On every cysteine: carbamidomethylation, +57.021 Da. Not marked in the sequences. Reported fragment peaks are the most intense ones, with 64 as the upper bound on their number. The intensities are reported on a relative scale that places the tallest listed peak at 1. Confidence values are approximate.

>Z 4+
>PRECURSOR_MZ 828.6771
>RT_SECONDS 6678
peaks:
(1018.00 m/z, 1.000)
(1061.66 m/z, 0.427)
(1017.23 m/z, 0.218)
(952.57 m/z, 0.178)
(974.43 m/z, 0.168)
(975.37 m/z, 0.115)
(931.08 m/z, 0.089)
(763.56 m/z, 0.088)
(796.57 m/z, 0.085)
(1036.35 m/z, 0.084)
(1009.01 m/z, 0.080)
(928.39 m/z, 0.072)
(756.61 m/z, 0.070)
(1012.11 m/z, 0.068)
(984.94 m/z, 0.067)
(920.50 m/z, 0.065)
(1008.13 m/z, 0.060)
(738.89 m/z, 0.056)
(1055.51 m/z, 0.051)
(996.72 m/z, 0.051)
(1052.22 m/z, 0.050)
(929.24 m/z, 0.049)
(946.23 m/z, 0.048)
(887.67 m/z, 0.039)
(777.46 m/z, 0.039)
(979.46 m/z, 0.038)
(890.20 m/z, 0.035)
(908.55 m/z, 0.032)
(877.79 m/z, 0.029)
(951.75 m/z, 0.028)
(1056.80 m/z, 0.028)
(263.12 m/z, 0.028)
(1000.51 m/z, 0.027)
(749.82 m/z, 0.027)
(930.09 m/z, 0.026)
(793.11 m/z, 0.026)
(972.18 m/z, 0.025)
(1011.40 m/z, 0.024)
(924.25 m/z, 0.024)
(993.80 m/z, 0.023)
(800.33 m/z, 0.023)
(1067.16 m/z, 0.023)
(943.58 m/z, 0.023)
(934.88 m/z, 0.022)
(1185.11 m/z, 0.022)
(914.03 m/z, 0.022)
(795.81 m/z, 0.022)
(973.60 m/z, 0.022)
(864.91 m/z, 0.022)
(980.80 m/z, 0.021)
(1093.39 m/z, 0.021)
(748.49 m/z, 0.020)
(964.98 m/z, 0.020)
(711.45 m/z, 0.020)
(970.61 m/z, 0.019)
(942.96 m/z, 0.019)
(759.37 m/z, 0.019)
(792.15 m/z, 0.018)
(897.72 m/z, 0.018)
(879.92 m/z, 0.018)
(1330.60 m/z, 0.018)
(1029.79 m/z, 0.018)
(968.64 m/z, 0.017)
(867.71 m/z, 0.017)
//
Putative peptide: DFEYQMEIAKKLTCAAVAIKRAEDAPVMI
Match probability: 0.90
Alternative assignments: -
Formula: C146H239N37O44S3; Calculated monoisotopic mass: 3310.6764 Da; Explained intensity: 11%; Backbone bonds with an ion: 5 of 28; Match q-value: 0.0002; Source protein: Probable pyruvate decarboxylase Pdc101 (pdc101, Q92345); Location: 126-154; Residues the ladder does not order: D1-E3, Y4-E7, I8-A9, T13-I29
Marked peaks:
mz,ion
908.55,y17^2
964.98,y18^2
974.43,y26^3
1017.23,y27^3 or b27^3
1093.39,y20^2
1185.11,y22^2

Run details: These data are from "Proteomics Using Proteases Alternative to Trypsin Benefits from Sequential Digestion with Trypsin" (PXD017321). The biological material was derived from Schizosaccharomyces pombe OY26. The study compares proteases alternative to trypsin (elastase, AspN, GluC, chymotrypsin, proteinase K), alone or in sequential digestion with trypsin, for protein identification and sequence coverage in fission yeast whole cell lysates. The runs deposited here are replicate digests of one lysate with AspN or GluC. Experimental condition: strain: oy26; material: whole cell lysate; extract: in-gel digest with AspN. Peptides were produced with Asp-N as the protease. Note that the data were acquired on LTQ Orbitrap Elite with CID fragmentation. Fragments were measured at unit resolution, so match them within 0.5 m/z.